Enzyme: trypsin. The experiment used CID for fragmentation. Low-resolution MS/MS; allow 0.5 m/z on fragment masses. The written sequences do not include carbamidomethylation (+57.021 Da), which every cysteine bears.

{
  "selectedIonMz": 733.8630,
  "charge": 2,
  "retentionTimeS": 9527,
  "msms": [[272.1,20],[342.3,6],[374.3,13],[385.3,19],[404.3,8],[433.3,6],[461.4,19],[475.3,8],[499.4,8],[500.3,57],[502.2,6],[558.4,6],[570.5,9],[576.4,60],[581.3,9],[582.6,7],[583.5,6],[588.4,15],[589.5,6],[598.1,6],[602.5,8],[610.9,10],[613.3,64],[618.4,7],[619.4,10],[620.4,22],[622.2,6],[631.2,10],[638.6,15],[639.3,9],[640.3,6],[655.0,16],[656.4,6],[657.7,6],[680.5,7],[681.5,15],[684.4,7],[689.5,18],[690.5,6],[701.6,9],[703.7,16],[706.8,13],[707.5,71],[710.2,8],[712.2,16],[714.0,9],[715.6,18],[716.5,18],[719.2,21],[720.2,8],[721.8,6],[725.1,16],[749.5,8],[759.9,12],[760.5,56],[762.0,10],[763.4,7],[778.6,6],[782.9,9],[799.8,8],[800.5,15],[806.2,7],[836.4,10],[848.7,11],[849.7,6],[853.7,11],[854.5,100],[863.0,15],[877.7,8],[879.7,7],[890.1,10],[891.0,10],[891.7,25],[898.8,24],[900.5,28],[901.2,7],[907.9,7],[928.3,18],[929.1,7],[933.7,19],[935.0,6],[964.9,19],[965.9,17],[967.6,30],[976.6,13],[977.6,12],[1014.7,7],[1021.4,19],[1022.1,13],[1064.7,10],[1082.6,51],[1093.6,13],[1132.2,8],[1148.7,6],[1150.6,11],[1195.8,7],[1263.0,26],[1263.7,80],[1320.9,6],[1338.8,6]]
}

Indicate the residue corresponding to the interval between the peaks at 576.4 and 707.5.
The gap amounts to 131.1; the matching residue is methionine (M) at residue mass 131.0.

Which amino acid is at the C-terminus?
Lysine [K].

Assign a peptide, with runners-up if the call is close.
{"(+43.01)-DIIDLFMDSGLGK": "90%"}

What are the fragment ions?
y4: 374.3
y5: 461.4
y6: 576.4
y7: 707.5
y8: 854.5
y9: 967.6
y10: 1082.6
y12 2+: 655.0
b2: 272.1
b3: 385.3
b4: 500.3
b5: 613.3
b6: 760.5
b9: 1093.6
b10: 1150.6
b11: 1263.7
y6-H2O: 558.4
y8-H2O: 836.4
precursor-H2O 2+: 725.1

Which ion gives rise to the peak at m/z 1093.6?
m/z 1093.6 is identified as b9, representing the first 9 residues (DIIDLFMDS), charge 1+.

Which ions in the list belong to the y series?
y4, y5, y6, y7, y8, y9, y10 and y12.

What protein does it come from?
Chromosome partition protein Smc (smc, P51834), residues 123 to 135.